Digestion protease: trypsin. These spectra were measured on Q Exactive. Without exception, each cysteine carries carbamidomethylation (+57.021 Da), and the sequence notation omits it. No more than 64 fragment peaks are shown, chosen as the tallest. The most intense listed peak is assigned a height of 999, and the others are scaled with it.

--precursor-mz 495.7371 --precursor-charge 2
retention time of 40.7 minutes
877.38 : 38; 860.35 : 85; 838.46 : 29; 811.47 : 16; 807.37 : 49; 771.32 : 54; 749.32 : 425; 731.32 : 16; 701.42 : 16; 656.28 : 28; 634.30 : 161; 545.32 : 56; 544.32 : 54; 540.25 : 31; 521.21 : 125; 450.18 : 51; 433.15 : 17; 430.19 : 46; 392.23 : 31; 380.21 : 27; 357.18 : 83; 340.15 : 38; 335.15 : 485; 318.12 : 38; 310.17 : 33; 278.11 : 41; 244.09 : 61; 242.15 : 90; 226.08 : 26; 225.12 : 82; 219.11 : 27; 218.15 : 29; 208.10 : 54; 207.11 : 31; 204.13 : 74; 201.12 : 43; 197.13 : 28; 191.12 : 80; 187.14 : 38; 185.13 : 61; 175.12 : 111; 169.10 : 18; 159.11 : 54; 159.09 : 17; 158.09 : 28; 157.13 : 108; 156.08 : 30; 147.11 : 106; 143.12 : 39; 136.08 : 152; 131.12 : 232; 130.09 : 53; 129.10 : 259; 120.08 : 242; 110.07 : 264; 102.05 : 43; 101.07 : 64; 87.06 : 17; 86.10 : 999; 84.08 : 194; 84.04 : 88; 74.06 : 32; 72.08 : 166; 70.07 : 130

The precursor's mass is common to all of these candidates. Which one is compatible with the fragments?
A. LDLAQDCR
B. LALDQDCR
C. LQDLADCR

C, that is, LQDLADCR. Matched fragment ions of the b and y series: 4 for A, 5 for B and 9 for C.

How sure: 99%
Peak labels: 84.04 [imm Q-NH3]; 86.10 [imm L/I]; 101.07 [imm Q]; 157.13 [internal-LA-CO]; 158.09 [y1-NH3]; 175.12 [y1]; 185.13 [internal-LA]; 225.12 [b2-NH3]; 242.15 [b2]; 244.09 [internal-QD]; 318.12 [y2-NH3]; 335.15 [y2]; 340.15 [b3-NH3]; 357.18 [b3]; 430.19 [y7-H2O^2+]; 433.15 [y3-NH3]; 450.18 [y3]; 521.21 [y4]; 634.30 [y5]; 731.32 [y6-H2O]; 749.32 [y6]; 860.35 [y7-NH3]; 877.38 [y7]